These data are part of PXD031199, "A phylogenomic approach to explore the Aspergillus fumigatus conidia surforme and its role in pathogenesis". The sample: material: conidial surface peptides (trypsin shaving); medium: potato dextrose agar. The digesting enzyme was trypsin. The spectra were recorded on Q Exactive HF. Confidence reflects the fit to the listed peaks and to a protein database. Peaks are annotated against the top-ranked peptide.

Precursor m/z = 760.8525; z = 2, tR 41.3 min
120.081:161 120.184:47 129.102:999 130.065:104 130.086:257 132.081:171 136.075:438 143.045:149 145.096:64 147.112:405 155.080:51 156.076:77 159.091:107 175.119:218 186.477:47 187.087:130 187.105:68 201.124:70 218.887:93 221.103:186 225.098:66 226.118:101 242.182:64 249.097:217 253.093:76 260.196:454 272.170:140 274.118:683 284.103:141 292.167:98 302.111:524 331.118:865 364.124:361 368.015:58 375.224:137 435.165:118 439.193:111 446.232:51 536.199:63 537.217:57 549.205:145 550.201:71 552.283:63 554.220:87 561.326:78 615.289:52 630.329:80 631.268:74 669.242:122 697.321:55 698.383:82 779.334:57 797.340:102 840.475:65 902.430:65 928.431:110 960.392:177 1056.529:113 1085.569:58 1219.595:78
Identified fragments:
147.112  y1+
260.196  y2+
375.224  y3+
561.326  y5+
698.383  y6+
928.431  y8+
1056.529  y9+
1219.595  y10+
302.111  b2+
960.392  b7+
631.268  b10++
129.102  y1-H2O+
130.086  y1-NH3+
284.103  b2-H2O+
274.118  a2+
439.193  internal DHSV
136.075  Y immonium
159.091  W immonium
Best candidate: DWYKDDHSVDIK 99%
Modifications: none; Formula: C68H97N17O23; Monoisotopic mass: 1519.6943 Da; Mass error: -2.5 ppm; Share of listed intensity explained: 50%; Neutral mass: 1519.690 Da